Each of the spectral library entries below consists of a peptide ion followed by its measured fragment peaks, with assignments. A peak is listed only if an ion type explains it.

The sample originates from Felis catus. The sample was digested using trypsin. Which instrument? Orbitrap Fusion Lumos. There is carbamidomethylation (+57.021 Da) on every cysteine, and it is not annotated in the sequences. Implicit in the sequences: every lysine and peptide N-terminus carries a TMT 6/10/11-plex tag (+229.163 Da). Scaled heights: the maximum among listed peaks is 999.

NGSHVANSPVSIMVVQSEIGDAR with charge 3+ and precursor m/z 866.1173
175.118 468 y1
230.170 694 whole tag
246.156 710 y2
313.165 412 b4^2
398.219 312 b6^2
455.240 366 b7^2
488.267 235 b3
489.750 287 b8-H2O^2
498.756 718 b8^2
596.815 380 b10^2
625.323 712 b4
631.327 999 b11-H2O^2
640.331 400 b11^2
687.865 213 b12-H2O^2
724.392 274 b5
747.359 281 y7
795.431 274 b6
875.419 328 y8
909.471 219 b7
974.484 644 y9
996.506 349 b8
1073.551 358 y10
1204.591 397 y11
1404.709 222 y13
Probability: 99%